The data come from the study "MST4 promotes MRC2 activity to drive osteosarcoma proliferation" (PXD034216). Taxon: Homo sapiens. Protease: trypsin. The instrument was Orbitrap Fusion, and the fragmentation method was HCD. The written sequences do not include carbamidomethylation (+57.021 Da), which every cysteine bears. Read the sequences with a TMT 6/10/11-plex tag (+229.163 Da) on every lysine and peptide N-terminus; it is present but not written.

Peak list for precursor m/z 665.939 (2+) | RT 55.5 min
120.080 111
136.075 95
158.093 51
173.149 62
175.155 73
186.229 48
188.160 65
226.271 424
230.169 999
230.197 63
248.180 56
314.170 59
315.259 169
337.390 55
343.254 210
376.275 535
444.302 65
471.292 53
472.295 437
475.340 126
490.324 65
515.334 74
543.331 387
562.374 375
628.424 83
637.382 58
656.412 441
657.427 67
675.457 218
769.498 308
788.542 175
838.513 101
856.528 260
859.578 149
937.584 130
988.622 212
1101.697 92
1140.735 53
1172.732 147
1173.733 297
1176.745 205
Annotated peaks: intact tag = 230.169; y1+ = 376.275; b4+ = 656.412; b2+ = 472.295; b3+ = 543.331; y3+ = 562.374; b5+ = 769.498; b6+ = 856.528; y4+ = 675.457; y7+ = 988.622; b1+ = 343.254; y5+ = 788.542; a1+ = 315.259; y6+ = 859.578; b7-H2O+ = 937.584; y2+ = 475.340; b6-H2O+ = 838.513; a4+ = 628.424; a3+ = 515.334; prec-NH3++ = 657.427; a2+ = 444.302; int EAL = 314.170
Plausible peptides:
#1 LEALLSVK (99%)
PTMs: only the fixed ones | Elemental formula: C56[13C]8H113N11[15N]2O16 | Theoretical neutral mass: 1329.8637 Da | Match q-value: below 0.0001 | From protein: Nesprin-1 (SYNE1, Q8NF91) | Species: Homo sapiens | Neutral mass: 1329.863 Da